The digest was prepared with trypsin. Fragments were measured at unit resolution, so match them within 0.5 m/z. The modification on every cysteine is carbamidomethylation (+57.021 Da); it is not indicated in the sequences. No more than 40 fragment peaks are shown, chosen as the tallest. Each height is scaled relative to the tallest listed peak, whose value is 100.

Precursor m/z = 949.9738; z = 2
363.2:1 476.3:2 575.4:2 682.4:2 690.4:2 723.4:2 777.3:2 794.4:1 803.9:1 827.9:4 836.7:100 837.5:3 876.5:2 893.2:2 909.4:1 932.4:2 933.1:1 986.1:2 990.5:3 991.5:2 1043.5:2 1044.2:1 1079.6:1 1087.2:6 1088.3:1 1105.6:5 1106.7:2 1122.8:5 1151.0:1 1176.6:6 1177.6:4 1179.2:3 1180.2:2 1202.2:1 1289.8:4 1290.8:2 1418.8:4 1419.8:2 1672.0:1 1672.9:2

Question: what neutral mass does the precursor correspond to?
From (m/z − 1.00728) × 2 we get 1897.933 Da.

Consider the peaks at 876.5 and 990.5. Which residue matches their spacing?
The observed gap, 114.0, agrees with the residue mass of asparagine (N), 114.0.

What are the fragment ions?
363.2 → y3
476.3 → y4
575.4 → y5
690.4 → y6
836.7 → y15 2+
876.5 → y7
990.5 → y8
991.5 → y8 iso1
1105.6 → y9
1106.7 → y9 iso1
1176.6 → y10
1177.6 → y10 iso1
1289.8 → y11
1290.8 → y11 iso1
1418.8 → y12
1419.8 → y12 iso1

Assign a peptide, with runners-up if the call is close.
NLPGVEIADNWDVLGMR [99%]

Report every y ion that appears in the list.
y3, y4, y5, y6, y7, y8, y9, y10, y11, y12 and y15.

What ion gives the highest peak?
m/z 836.7 = y15 2+; the last 15 residues (PGVEIADNWDVLGMR), charge 2+.

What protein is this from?
Acyl-CoA dehydrogenase-related protein (NWMN_2186, A0A0H3KA00), residues 120 to 136.